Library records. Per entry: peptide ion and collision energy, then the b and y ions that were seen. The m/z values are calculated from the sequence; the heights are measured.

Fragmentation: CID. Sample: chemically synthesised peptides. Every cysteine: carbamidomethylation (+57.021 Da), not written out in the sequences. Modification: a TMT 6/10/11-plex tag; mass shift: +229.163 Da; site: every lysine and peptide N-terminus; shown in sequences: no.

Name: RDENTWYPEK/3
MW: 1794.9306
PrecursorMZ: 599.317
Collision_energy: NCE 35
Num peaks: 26
251.153 80 b(2)^2
301.689 460 y(3)^2
315.674 60 b(3)^2
372.696 60 b(4)^2
376.276 639 y(1)
383.221 130 y(4)^2
386.271 10 b(1)
423.219 140 b(5)^2
476.260 20 y(5)^2
501.298 70 b(2)
505.318 270 y(2)
516.259 999 b(6)^2
583.806 919 y(7)^2
602.371 180 y(3)
630.341 10 b(3)
646.317 40 b(8)^2
710.838 80 b(9)^2
744.384 20 b(4)
765.434 310 y(4)
845.431 50 b(5)
951.514 40 y(5)
1031.511 200 b(6)
1052.561 10 y(6)
1166.604 30 y(7)
1194.574 160 b(7)
1295.647 20 y(8)

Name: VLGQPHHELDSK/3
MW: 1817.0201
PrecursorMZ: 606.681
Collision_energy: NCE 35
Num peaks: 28
329.239 110 b(1)
346.213 10 y(4)^2
376.276 200 y(1)
410.734 10 y(5)^2
431.261 330 b(6)^2
442.323 100 b(2)
463.308 969 y(2)
479.264 659 y(6)^2
499.344 519 b(3)
547.793 40 y(7)^2
564.312 809 b(8)^2
578.335 559 y(3)
596.320 170 y(8)^2
620.854 290 b(9)^2
627.403 819 b(4)
660.349 10 y(9)^2
678.367 999 b(10)^2
688.860 50 y(10)^2
691.419 959 y(4)
721.883 80 b(11)^2
724.456 40 b(5)
745.402 170 y(11)^2
820.461 819 y(5)
861.514 929 b(6)
957.520 270 y(6)
998.573 10 b(7)
1094.579 30 y(7)
1191.632 20 y(8)

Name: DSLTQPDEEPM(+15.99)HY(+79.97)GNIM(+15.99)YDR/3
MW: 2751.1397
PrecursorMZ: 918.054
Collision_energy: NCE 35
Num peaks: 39
290.146 20 y(2)
345.197 50 b(1)
432.229 30 b(2)
453.209 90 y(3)
545.313 60 b(3)
564.215 20 y(8)^2
600.245 130 y(4)
632.744 140 y(9)^2
646.361 100 b(4)
706.262 80 y(10)^2
713.329 80 y(5)
754.789 999 y(11)^2
774.419 629 b(5)
813.369 80 b(12)^2
819.310 100 y(12)^2
827.372 20 y(6)
871.472 20 b(6)
883.831 100 y(13)^2
884.393 390 y(7)
934.884 40 b(13)^2
941.345 40 y(14)^2
963.395 20 b(14)^2
986.499 719 b(7)
989.871 280 y(15)^2
1020.416 70 b(15)^2
1076.958 170 b(16)^2
1104.424 30 y(17)^2
1115.542 370 b(8)
1127.423 110 y(8)
1150.476 60 b(17)^2
1160.966 20 y(18)^2
1204.482 80 y(19)^2
1232.008 50 b(18)^2
1244.584 889 b(9)
1264.482 60 y(9)
1289.521 300 b(19)^2
1411.517 10 y(10)
1488.673 30 b(11)
1508.570 50 y(11)

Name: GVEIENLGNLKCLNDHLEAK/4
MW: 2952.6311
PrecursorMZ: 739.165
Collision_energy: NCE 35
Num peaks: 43
287.192 20 b(1)
376.276 190 y(1)
386.260 40 b(2)
447.313 430 y(2)
471.266 50 y(6)^2
515.303 140 b(3)
528.288 40 y(7)^2
562.652 20 y(10)^3
576.355 999 y(3)
584.830 20 y(8)^2
600.346 10 y(11)^3
628.387 150 b(4)
638.361 10 y(12)^3
657.368 120 y(13)^3
664.845 50 y(9)^2
689.440 589 y(4)
695.063 30 y(14)^3
755.740 559 b(16)^3
757.429 210 b(5)
776.091 20 y(16)^3
813.485 170 b(11)^2
813.786 170 y(17)^3
826.498 110 y(5)
843.474 90 y(10)^2
856.800 50 y(18)^3
871.472 240 b(6)
889.823 10 y(19)^3
893.500 140 b(12)^2
900.016 60 y(11)^2
941.525 60 y(6)
950.042 150 b(13)^2
957.038 70 y(12)^2
984.556 100 b(7)
985.548 280 y(13)^2
1007.064 120 b(14)^2
1041.578 50 b(8)
1055.568 120 y(7)
1064.577 819 b(15)^2
1133.107 60 b(16)^2
1155.621 50 b(9)
1163.633 20 y(16)^2
1168.652 10 y(8)
1268.705 20 b(10)

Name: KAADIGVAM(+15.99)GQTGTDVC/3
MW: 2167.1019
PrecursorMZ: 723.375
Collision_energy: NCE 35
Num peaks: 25
278.117 30 y(2)
393.144 30 y(3)
422.768 30 b(4)^2
479.310 30 b(5)^2
494.192 20 y(4)
507.821 20 b(6)^2
551.213 40 y(5)
557.355 250 b(7)^2
587.428 10 b(1)
592.874 170 b(8)^2
652.261 190 y(6)
658.465 420 b(2)
666.391 210 b(9)^2
694.902 90 b(10)^2
758.932 529 b(11)^2
809.455 300 b(12)^2
837.341 50 y(8)
837.966 70 b(13)^2
844.529 20 b(4)
888.490 200 b(14)^2
946.003 280 b(15)^2
957.613 10 b(5)
984.376 30 y(9)
995.538 999 b(16)^2
1055.413 40 y(10)

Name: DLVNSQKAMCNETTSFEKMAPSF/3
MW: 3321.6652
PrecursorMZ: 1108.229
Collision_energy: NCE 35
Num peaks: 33
345.197 87 b(1)
458.281 130 b(2)
557.350 130 b(3)
622.374 130 b(7)^2
657.893 217 b(8)^2
671.393 87 b(4)
723.413 130 b(9)^2
758.425 43 b(5)
803.428 87 b(10)^2
860.450 348 b(11)^2
886.483 43 b(6)
909.507 261 y(6)
924.971 999 b(12)^2
975.495 174 b(13)^2
1026.019 217 b(14)^2
1038.549 174 y(7)
1069.535 130 b(15)^2
1185.618 130 y(8)
1207.590 217 b(17)^2
1219.102 87 y(17)^2
1243.741 43 b(7)
1272.650 174 y(9)
1283.131 43 y(18)^2
1314.778 87 b(8)
1326.647 130 y(19)^2
1373.697 217 y(10)
1383.669 174 y(20)^2
1386.219 130 b(18)^2
1433.203 87 y(21)^2
1451.739 174 b(19)^2
1474.745 130 y(11)
1487.258 608 b(20)^2
1489.745 130 y(22)^2

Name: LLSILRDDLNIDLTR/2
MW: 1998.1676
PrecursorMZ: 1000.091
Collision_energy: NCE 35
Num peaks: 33
343.254 80 b(1)
389.251 410 y(3)
456.338 100 b(2)
504.278 40 y(4)
520.837 30 b(7)^2
543.370 100 b(3)
578.350 80 b(8)^2
617.362 30 y(5)
656.454 100 b(4)
691.914 90 b(10)^2
728.910 20 y(12)^2
731.405 40 y(6)
748.456 40 b(11)^2
769.539 120 b(5)
772.426 20 y(13)^2
805.969 470 b(12)^2
828.968 30 y(14)^2
844.489 989 y(7)
862.511 110 b(13)^2
913.035 130 b(14)^2
925.640 130 b(6)
959.516 450 y(8)
1040.667 460 b(7)
1074.543 150 y(9)
1155.693 999 b(8)
1230.644 10 y(10)
1268.778 50 b(9)
1382.820 60 b(10)
1456.812 10 y(12)
1495.905 50 b(11)
1610.932 699 b(12)
1724.016 30 b(13)
1825.063 70 b(14)

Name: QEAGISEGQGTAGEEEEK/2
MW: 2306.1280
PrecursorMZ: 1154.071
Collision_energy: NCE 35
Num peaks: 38
358.229 160 b(1)
376.276 200 y(1)
487.271 480 b(2)
505.318 250 y(2)
558.308 310 b(3)
615.330 430 b(4)
634.361 250 y(3)
728.414 619 b(5)
746.852 50 y(12)^2
763.404 370 y(4)
815.446 300 b(6)
875.421 20 y(15)^2
892.446 110 y(5)
910.939 30 y(16)^2
944.489 719 b(7)
949.468 669 y(6)
975.461 20 y(17)^2
1001.510 140 b(8)
1020.505 350 y(7)
1121.552 739 y(8)
1129.569 380 b(9)
1178.574 380 y(9)
1186.590 50 b(10)
1287.638 260 b(11)
1306.632 70 y(10)
1358.675 180 b(12)
1363.654 999 y(11)
1415.696 80 b(13)
1492.696 200 y(12)
1544.739 280 b(14)
1579.729 779 y(13)
1673.782 160 b(15)
1692.812 120 y(14)
1749.834 320 y(15)
1802.824 250 b(16)
1820.871 300 y(16)
1931.867 310 b(17)
1949.914 170 y(17)

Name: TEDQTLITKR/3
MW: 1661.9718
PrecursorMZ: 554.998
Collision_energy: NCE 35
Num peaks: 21
175.119 40 y(1)
266.692 10 y(2)^2
317.216 20 y(3)^2
331.218 30 b(1)
373.758 30 y(4)^2
430.300 40 y(5)^2
460.260 100 b(2)
480.824 40 y(6)^2
532.377 20 y(2)
544.853 999 y(7)^2
575.287 669 b(3)
602.367 140 y(8)^2
633.424 40 y(3)
666.888 100 y(9)^2
703.346 70 b(4)
744.937 350 b(9)^2
746.509 110 y(4)
804.394 120 b(5)
859.593 20 y(5)
917.478 80 b(6)
1030.562 20 b(7)

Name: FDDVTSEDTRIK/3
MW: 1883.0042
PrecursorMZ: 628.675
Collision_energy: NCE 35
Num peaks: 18
373.758 999 y(4)^2
376.276 100 y(1)
377.239 30 b(1)
431.271 50 y(5)^2
489.360 100 y(2)
492.266 50 b(2)
589.833 40 y(8)^2
607.292 140 b(3)
639.367 160 y(9)^2
696.880 100 y(10)^2
698.333 50 b(10)^2
706.361 30 b(4)
746.509 20 y(4)
754.394 40 y(11)^2
807.409 20 b(5)
894.441 10 b(6)
1023.483 20 b(7)
1138.510 220 b(8)

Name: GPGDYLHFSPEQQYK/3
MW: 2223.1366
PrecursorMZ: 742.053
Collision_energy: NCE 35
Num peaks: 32
287.192 104 b(1)
376.276 541 y(1)
398.232 21 y(4)^2
441.266 42 b(3)
485.253 853 b(7)^2
511.279 312 y(6)^2
539.339 312 y(2)
554.795 125 y(7)^2
556.293 354 b(4)
558.787 437 b(8)^2
602.303 999 b(9)^2
628.330 187 y(8)^2
650.830 104 b(10)^2
667.398 270 y(3)
696.859 270 y(9)^2
715.351 500 b(11)^2
719.356 270 b(5)
753.401 42 y(10)^2
779.380 166 b(12)^2
795.456 250 y(4)
832.440 853 b(6)
834.933 229 y(11)^2
843.410 208 b(13)^2
892.446 42 y(12)^2
920.957 21 y(13)^2
924.499 166 y(5)
969.499 229 b(7)
1021.552 812 y(6)
1108.584 708 y(7)
1116.568 83 b(8)
1203.600 125 b(9)
1255.652 229 y(8)